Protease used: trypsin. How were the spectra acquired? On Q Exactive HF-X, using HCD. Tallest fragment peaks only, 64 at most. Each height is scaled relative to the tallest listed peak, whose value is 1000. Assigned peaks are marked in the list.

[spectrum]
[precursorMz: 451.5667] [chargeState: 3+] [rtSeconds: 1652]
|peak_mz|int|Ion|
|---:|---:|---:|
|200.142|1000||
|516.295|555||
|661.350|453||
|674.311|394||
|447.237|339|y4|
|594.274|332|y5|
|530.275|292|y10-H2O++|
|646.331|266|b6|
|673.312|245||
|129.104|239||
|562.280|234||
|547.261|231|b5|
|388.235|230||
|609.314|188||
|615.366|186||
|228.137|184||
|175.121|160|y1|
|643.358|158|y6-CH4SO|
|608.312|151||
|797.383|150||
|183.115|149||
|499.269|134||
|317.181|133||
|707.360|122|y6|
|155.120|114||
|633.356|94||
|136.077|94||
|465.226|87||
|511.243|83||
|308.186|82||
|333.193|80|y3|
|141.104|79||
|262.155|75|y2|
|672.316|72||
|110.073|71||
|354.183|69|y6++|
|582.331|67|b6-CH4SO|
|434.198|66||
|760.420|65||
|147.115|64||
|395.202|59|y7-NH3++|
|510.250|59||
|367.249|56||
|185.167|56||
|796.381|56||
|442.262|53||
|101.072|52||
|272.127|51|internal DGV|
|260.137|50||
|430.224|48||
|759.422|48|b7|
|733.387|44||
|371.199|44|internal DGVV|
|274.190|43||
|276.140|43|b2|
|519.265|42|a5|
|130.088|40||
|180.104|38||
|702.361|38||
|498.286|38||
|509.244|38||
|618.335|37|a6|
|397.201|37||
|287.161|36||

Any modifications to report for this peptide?
Yes. Modification list: oxidation on M1 and oxidation on M8.

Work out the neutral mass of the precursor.
Take the m/z, subtract 1.00728, multiply what remains by 3, and you get 1351.678 Da.

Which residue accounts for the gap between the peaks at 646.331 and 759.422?
The peaks are 113.091 apart, matching leucine or isoleucine (L/I) with residue mass 113.084.

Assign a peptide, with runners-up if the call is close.
M[+15.9949]KDGVVIM[+15.9949]NASR
Reliability: confident
Close rivals: none

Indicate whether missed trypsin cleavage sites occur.
Cleavage did not occur after K2; the total is 1.

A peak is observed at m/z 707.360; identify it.
The peak at m/z 707.360 belongs to y6, i.e. the last 6 residues (IMNASR), charge 1+.

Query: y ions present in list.
y1, y2, y3, y4, y5 and y6.

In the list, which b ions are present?
b2, b5, b6 and b7.